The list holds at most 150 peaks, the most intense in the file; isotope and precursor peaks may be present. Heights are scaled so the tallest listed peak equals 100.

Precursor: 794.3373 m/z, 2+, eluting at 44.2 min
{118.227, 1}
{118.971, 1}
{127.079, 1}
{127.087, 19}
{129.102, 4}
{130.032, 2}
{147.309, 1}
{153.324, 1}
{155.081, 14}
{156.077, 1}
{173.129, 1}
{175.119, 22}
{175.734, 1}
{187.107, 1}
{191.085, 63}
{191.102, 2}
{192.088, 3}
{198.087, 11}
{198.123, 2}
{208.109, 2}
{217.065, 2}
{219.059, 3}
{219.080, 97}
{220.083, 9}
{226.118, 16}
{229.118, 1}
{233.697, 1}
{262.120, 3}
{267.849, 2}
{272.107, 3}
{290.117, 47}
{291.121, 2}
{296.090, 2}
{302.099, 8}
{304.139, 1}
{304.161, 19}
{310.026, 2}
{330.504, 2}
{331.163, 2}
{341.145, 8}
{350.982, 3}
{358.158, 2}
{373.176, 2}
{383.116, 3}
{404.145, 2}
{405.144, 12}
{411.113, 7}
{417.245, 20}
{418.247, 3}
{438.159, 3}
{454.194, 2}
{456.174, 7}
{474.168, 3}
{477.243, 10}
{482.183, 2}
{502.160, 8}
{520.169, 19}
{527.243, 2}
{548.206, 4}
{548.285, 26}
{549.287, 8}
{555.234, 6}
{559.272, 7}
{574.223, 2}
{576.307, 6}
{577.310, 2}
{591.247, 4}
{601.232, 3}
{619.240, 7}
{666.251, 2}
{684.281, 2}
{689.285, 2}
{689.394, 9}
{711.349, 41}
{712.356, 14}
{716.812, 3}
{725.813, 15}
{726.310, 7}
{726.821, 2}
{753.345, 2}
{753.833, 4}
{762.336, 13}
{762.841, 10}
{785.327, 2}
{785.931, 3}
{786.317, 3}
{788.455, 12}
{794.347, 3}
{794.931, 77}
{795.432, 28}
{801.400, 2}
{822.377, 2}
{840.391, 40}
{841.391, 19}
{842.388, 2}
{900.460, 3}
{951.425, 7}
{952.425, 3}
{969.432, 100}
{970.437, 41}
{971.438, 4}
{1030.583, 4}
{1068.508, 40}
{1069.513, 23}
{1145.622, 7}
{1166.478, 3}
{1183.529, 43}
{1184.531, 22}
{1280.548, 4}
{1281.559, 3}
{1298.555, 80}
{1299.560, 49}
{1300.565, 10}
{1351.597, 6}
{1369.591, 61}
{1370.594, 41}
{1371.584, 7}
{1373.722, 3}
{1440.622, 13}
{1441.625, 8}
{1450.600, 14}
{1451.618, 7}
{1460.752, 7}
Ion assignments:
- 155.081: b2-CH4SO
- 175.119: y1
- 191.085: a2
- 192.088: a2 M+1
- 219.080: b2
- 220.083: b2 M+1
- 226.118: b3-CH4SO
- 229.118: int VE
- 262.120: a3
- 272.107: b3-H2O
- 290.117: b3
- 291.121: b3 M+1
- 302.099: int ADD
- 304.161: y2
- 341.145: b4-CH4SO
- 358.158: int VEE
- 405.144: b4
- 417.245: y3
- 418.247: y3 M+1
- 456.174: b5-CH4SO
- 502.160: b5-H2O
- 520.169: b5
- 548.285: y4
- 549.287: y4 M+1
- 591.247: a6
- 601.232: b6-H2O
- 619.240: b6
- 684.281: b7-CH4SO
- 711.349: y5
- 712.356: y5 M+1
- 762.336: precursor-CH4SO²⁺
- 762.841: precursor-CH4SO²⁺ M+1
- 785.327: precursor-H2O²⁺
- 822.377: y6-H2O
- 840.391: y6
- 841.391: y6 M+1
- 842.388: y6 M+2
- 951.425: y7-H2O
- 952.425: y7-H2O M+1
- 969.432: y7
- 970.437: y7 M+1
- 971.438: y7 M+2
- 1068.508: y8
- 1069.513: y8 M+1
- 1183.529: y9
- 1184.531: y9 M+1
- 1280.548: y10-H2O
- 1281.559: y10-H2O M+1
- 1298.555: y10
- 1299.560: y10 M+1
- 1300.565: y10 M+2
- 1369.591: y11
- 1370.594: y11 M+1
- 1440.622: y12
- 1441.625: y12 M+1
Sequences that fit:
1. M[+15.9949]AADDVEEYMIER - 99%
Elemental formula: C65H102N16O26S2 | Mass error: +0.5 ppm | Matched intensity: 75% | Bond coverage: 12 of 12 | Protein: Programmed cell death protein 10 (PDCD10, Q9BUL8) | Location: 83-95 | Residues whose order the peaks leave open: none

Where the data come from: The sample comes from Homo sapiens. Proteolysis was carried out with trypsin. For these spectra the fragmentation method was HCD.